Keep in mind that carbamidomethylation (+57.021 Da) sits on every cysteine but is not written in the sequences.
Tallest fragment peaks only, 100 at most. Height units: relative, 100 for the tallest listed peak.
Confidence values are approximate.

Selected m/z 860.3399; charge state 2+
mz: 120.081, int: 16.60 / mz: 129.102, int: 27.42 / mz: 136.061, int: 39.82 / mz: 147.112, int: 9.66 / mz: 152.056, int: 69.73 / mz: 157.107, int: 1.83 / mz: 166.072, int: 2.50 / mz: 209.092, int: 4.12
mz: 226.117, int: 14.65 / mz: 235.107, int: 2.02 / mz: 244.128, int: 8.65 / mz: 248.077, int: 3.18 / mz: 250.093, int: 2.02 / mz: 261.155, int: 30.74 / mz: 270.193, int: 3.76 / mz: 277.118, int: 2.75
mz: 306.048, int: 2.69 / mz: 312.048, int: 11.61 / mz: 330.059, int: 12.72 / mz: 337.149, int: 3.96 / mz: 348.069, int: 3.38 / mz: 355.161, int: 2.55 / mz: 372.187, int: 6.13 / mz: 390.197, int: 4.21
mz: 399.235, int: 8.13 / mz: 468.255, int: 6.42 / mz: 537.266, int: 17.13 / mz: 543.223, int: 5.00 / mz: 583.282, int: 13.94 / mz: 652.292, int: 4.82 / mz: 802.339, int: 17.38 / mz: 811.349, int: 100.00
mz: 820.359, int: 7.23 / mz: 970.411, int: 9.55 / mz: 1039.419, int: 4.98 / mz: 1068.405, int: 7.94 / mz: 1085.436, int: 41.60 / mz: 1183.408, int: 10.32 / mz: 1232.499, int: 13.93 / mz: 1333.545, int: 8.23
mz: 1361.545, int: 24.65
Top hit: RIES[Phospho]DEEEDFENK
Match probability: 99%
Mods: phosphorylation on S4
Chemical formula: C67H103N18O33P
Error: -1.2 ppm
Bonds covered: 8 of 12
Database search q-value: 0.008
Protein: Remodeling and spacing factor 1 (Rsf1, E9PWW9)
Taxon: Mus musculus
Specificity: one end was not made by the enzyme
Residues whose order the peaks leave open: R1-I2, S4-D5
Explained peaks:
* 147.112 = y1
* 261.155 = y2
* 390.197 = y3
* 537.266 = y4
* 652.292 = y5
* 1039.419 = y8
* 270.193 = b2
* 399.235 = b3
* 1183.408 = b9
* 129.102 = y1-H2O
* 244.128 = y2-NH3
* 372.187 = y3-H2O
* 468.255 = b4-H3PO4
* 583.282 = b5-H3PO4
* 970.411 = b8-H3PO4
* 1085.436 = b9-H3PO4
* 543.223 = b9-H3PO4++
* 1232.499 = b10-H3PO4
* 1361.545 = b11-H3PO4
* 811.349 = precursor-H3PO4++
* 277.118 = FE internal
* 120.081 = imm(F)

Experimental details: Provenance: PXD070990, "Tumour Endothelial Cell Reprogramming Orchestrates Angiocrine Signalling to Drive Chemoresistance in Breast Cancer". Origin (species): Mus musculus. The sample: strain: MMTV-PyMT tumour-derived cancer cells; material: cultured tumour epithelial cells; time: 2 days; extract: phosphopeptides (TiO2 enrichment). Digestion enzyme: trypsin. Which instrument? Q Exactive.